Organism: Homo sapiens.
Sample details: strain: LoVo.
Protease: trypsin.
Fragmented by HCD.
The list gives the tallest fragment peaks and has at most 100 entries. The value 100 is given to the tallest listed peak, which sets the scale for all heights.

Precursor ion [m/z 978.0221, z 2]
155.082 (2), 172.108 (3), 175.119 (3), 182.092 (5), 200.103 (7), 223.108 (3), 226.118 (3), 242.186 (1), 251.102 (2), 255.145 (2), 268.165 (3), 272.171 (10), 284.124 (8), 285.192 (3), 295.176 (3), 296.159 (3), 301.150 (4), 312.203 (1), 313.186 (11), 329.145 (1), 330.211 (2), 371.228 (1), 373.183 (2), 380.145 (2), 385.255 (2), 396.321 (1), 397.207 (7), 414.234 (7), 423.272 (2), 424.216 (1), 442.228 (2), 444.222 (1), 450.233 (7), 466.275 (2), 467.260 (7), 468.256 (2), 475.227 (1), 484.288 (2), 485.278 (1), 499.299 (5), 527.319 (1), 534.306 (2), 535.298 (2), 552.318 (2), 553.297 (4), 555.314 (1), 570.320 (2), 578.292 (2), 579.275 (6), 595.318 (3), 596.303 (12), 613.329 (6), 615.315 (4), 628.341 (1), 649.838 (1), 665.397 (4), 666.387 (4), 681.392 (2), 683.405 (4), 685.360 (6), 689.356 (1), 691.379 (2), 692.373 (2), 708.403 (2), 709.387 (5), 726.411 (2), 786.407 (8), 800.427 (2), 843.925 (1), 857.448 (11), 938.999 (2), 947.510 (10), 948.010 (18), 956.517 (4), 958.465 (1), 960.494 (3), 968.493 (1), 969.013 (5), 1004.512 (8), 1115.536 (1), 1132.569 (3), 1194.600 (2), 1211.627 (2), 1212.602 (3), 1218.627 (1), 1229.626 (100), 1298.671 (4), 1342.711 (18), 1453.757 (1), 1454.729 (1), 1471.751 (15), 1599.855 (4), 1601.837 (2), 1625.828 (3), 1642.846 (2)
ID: QAIK[Carbamyl]ELPQFATGENLPR [near certain]
Modifications: carbamylation on K4; Molecular formula: C86H139N25O27; Calculated monoisotopic mass: 1954.0272 Da; Protein: Apoptosis inhibitor 5 (API5, Q9BZZ5); Organism: Homo sapiens
Annotation: 175.119 -> y1; 272.171 -> y2; 385.255 -> y3; 499.299 -> y4; 628.341 -> y5; 685.360 -> y6; 786.407 -> y7; 857.448 -> y8; 1004.512 -> y9; 1132.569 -> y10; 1229.626 -> y11; 615.315 -> y11 2+; 1342.711 -> y12; 1471.751 -> y13; 1642.846 -> y14; 200.103 -> b2; 313.186 -> b3; 484.288 -> b4; 613.329 -> b5; 726.411 -> b6; 255.145 -> y2-NH3; 1115.536 -> y10-NH3; 1212.602 -> y11-NH3; 1454.729 -> y13-NH3; 1625.828 -> y14-NH3; 182.092 -> b2-H2O; 295.176 -> b3-H2O; 296.159 -> b3-NH3; 466.275 -> b4-H2O; 467.260 -> b4-NH3; 595.318 -> b5-H2O; 596.303 -> b5-NH3; 708.403 -> b6-H2O; 709.387 -> b6-NH3; 172.108 -> a2; 285.192 -> a3; 969.013 -> prec-H2O 2+; 226.118 -> PQ internal; 301.150 -> K[Carbamyl]E internal; 414.234 -> IK[Carbamyl]E internal; 444.222 -> PQFA internal; 527.319 -> IK[Carbamyl]EL internal